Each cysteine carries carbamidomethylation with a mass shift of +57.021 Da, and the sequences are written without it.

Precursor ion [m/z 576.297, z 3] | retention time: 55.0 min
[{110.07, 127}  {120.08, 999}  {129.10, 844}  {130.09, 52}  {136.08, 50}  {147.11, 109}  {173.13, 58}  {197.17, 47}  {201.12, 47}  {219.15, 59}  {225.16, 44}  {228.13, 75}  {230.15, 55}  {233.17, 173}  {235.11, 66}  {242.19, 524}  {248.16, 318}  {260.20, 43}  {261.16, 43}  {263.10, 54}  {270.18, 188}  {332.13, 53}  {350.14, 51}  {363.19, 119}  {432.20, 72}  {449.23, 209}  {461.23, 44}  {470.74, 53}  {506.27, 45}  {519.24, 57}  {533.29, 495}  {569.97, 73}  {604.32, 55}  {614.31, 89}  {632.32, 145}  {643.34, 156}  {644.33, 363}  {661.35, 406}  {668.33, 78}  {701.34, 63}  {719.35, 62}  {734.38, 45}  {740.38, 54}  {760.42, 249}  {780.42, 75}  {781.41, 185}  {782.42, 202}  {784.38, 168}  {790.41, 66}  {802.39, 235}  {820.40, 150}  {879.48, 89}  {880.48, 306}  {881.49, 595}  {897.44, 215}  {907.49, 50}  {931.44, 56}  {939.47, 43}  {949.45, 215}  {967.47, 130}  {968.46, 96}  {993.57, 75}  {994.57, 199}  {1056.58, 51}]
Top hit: FFHSLSTFVQGLDTK - 99%
Modifications: none
Monoisotopic mass: 1725.8726 Da
Intensity explained: 58%
Precursor neutral mass: 1725.869 Da
Order taken from the database: F2-H3, G11-L12
Fragment matches:
imm(H) 110.07
imm(F) 120.08
y1-18 129.10
y1-17 130.09
y1 147.11
internal SL-28 173.13
internal SL 201.12
internal VQ 228.13
y2-18 230.15
y2 248.16
y3 363.19
b3 432.20
b4 519.24
y5 533.29
a5 604.32
b5-18 614.31
b5 632.32
y6-18 643.34
y6-17 644.33
y6 661.35
b6-18 701.34
b6 719.35
y7 760.42
y14^2 790.41
b7-18 802.39
b7 820.40
y8 907.49
a8 939.47
b8-18 949.45
b8 967.47

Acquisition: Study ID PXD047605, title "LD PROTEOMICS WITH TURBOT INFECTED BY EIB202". Sampled organism(s): Scophthalmus maximus. Experimental condition: material: liver lipid droplets; time: 48 hours post-injection; treatment: PBS injection (control). Digestion enzyme: trypsin. The fragmentation method was HCD, and the measurements were made on Q Exactive HF.